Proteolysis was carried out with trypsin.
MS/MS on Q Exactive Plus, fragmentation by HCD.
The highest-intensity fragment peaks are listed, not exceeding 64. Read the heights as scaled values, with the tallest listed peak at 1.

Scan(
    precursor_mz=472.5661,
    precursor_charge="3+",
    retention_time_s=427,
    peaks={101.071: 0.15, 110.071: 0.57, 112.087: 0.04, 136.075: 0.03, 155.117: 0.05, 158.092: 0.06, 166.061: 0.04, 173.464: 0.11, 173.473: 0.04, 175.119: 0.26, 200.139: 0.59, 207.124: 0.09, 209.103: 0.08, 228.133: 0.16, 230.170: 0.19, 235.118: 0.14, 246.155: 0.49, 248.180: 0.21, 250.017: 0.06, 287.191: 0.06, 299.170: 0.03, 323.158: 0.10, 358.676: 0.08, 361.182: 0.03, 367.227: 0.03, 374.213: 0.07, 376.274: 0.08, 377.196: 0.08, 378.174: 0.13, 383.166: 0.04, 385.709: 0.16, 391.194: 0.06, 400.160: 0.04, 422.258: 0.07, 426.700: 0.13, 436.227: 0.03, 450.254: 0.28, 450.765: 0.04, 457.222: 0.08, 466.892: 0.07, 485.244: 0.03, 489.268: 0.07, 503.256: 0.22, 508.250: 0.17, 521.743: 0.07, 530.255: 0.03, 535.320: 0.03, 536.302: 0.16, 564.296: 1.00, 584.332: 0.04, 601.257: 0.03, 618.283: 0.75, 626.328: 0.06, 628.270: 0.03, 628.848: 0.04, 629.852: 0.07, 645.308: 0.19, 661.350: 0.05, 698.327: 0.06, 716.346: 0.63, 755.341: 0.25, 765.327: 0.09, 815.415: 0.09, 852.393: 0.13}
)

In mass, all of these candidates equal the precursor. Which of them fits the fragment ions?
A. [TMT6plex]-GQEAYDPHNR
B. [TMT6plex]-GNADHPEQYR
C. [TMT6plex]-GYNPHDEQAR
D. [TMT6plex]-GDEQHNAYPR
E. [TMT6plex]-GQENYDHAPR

(C)

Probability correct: 0.99
Annotation: [(564.296, "b3"), (618.283, "y5"), (110.071, "Imm-H"), (246.155, "y2"), (450.254, "b2"), (175.119, "y1"), (755.341, "y6"), (503.256, "y4"), (230.170, "cleaved tag"), (536.302, "a3"), (101.071, "Imm-Q"), (235.118, "internal PH"), (426.700, "y7++"), (378.174, "y6++"), (852.393, "y7"), (207.124, "internal PH-CO"), (457.222, "b6++"), (466.892, "precursor-NH3+++"), (374.213, "y3"), (422.258, "a2"), (521.743, "b7++"), (287.191, "b1"), (391.194, "b5-NH3++"), (158.092, "y1-NH3"), (661.350, "b4"), (112.087, "Imm-R-NH3"), (485.244, "y4-H2O"), (136.075, "Imm-Y"), (601.257, "y5-NH3")]